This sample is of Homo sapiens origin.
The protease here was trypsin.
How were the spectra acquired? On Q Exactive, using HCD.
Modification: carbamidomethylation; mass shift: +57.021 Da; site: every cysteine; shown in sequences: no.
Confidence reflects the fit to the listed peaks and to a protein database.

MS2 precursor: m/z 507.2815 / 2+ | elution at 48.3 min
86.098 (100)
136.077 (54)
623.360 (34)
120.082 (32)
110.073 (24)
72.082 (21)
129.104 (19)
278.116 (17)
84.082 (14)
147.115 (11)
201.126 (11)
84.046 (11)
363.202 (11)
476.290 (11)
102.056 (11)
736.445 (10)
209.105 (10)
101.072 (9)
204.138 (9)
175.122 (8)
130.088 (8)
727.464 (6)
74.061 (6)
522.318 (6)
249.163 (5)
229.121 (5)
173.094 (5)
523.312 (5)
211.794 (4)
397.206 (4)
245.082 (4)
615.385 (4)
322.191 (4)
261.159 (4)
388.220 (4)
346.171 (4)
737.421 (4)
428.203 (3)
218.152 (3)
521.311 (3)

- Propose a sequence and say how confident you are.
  {"GGYIFLSTR": "almost certain"}

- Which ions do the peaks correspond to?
  imm L/I	86.098
imm Y	136.077
y5	623.360
imm F	120.082
b3	278.116
int(LS)	201.126
y3	363.202
y4	476.290
y6	736.445
y1	175.122
imm T	74.061

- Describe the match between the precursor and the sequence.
  Against the calculated m/z of 507.2744, the error is +14.1 ppm.

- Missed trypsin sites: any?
  The peptide contains none.

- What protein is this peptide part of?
  Fermitin family homolog 1 (FERMT1, Q9BQL6), residues 648 to 656 (other genes whose proteins hold it: 2).